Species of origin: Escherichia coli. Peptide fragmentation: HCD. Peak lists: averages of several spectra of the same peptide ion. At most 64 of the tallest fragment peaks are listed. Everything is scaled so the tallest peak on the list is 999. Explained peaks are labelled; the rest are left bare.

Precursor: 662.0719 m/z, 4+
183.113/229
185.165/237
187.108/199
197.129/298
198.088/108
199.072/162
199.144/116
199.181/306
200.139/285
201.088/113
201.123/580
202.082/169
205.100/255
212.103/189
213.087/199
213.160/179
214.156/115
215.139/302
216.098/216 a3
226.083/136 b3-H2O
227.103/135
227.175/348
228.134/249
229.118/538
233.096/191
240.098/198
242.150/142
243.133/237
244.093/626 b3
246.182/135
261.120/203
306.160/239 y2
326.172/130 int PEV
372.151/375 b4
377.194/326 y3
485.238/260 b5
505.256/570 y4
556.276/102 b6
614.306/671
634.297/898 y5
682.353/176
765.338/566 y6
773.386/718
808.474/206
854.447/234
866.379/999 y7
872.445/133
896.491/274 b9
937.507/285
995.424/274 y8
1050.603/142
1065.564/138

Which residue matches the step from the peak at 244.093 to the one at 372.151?
The observed gap, 128.058, agrees with the residue mass of glutamine (Q), 128.059.

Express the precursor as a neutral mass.
2644.258 Da, where the mass equals 4 times (m/z − 1.00728).

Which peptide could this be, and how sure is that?
DGAQLAALRPEVAEQTETMEQAMR
Estimated probability: 0.99

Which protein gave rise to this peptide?
UDP-N-acetylmuramoylalanine--D-glutamate ligase (murD, P14900), residues 373 to 396.

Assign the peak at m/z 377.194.
Ion: y3. m/z: 377.194. Corresponds to the last 3 residues (AMR), charge 1+.

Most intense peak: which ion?
Identity of m/z 866.379: y7 - the last 7 residues (TMEQAMR), charge 1+.